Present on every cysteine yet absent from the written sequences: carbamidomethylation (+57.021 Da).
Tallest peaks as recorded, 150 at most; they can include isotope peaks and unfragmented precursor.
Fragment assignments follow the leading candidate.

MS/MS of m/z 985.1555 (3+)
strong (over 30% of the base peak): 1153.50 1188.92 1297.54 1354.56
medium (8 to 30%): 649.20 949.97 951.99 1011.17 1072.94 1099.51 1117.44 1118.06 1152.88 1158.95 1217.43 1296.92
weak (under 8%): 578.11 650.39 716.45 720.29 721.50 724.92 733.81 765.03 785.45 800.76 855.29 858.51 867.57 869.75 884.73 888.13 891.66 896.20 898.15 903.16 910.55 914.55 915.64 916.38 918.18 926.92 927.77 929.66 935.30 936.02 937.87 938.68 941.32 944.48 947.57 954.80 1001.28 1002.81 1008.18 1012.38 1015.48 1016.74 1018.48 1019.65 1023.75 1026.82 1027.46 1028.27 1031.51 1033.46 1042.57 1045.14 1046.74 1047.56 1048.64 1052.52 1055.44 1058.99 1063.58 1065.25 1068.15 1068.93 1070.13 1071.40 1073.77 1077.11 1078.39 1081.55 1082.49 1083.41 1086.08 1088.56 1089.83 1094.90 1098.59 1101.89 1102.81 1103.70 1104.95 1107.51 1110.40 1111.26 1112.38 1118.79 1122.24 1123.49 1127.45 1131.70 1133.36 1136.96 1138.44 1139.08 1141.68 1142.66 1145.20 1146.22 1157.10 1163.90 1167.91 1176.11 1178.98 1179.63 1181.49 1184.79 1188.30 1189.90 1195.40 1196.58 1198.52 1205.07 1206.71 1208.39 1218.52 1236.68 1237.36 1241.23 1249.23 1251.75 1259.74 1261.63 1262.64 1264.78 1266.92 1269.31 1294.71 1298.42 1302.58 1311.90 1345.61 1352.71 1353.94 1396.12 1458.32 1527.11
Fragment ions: 578.11 y5, 649.20 y6, 720.29 y7, 1011.17 b19²⁺, 1118.06 b21²⁺, 1152.88 b22²⁺, 1188.92 b23²⁺, 1217.43 b24²⁺, 1297.54 b25²⁺, 1354.56 b26²⁺, 1099.51 b11-H2O, 650.39 y6 13C
Rank 1: DGTTTATVLTRAIFSETVRNVAAGCNPM, almost certain
PTMs: only the fixed ones
Molecular formula: C123H205N37O43S2
Calculated mass: 2952.4433 Da
Mass error: +0.4 ppm
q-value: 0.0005
Source protein: Heat shock protein 60, mitochondrial (hsp60, Q09864)
Protein positions: 118-145
Species: Schizosaccharomyces pombe

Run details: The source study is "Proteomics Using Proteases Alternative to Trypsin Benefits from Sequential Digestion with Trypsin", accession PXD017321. The biological source of the sample is Schizosaccharomyces pombe OY26. Cells lysed in RIPA with protease inhibitors, short in-gel run on 4-12% Bis-Tris gel, reduction/alkylation, in-gel digestion (AspN or GluC, 16 h), C18 StageTip desalting; nanoLC C18 110 min gradient, Orbitrap Elite, top-20 CID in ion trap. Conditions of this sample: strain: oy26; material: whole cell lysate; extract: in-gel digest with AspN. Peptides were produced with Asp-N as the protease. Instrument = LTQ Orbitrap Elite; fragmentation = CID. Fragment tolerance: 0.5 m/z.